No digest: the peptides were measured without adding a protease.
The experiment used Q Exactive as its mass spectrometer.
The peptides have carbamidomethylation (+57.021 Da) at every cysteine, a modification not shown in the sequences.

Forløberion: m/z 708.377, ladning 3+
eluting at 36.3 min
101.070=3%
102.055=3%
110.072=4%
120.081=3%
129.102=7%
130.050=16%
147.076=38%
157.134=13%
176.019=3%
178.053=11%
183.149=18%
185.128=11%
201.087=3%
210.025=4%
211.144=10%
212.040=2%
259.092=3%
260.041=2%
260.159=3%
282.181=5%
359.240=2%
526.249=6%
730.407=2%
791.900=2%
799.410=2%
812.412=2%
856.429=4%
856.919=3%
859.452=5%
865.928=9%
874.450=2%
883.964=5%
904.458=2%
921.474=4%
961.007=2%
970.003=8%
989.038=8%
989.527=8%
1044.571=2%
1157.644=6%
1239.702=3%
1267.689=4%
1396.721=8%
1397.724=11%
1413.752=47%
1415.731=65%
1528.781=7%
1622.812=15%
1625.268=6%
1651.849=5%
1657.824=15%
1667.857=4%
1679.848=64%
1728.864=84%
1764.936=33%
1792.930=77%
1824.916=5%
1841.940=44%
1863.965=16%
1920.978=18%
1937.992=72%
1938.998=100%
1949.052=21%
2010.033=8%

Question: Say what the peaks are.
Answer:
ion	m/z
y18+	1938.998
y16+	1728.864
y13+	1413.752
y17+	1841.940
y1+	147.076
internal PL-CO	183.149
y18-H2O+	1920.978
y1-NH3+	130.050
b18+	1863.965
y15+	1657.824
a2+	157.134
y13-NH3+ M+1	1397.724
b2+	185.128
internal PL	211.144
y19+	2010.033
y13-NH3+	1396.721
y18++	970.003
y14+	1528.781
internal PLAED	526.249
y17-NH3+	1824.916
b3+	282.181
y17++	921.474
y8-H2O+	856.429
y2+	260.159
immonium Q	101.070
internal AE	201.087
immonium E	102.055

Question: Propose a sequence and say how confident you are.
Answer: LAPLAEDVRGNLRGNTEGLQ (confidence 99%)

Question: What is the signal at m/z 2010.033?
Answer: The signal at m/z 2010.033 corresponds to y19+, namely the last 19 residues (APLAEDVRGNLRGNTEGLQ), charge 1+.

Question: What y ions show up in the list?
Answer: y1, y2, y13, y14, y15, y16, y17, y18 and y19.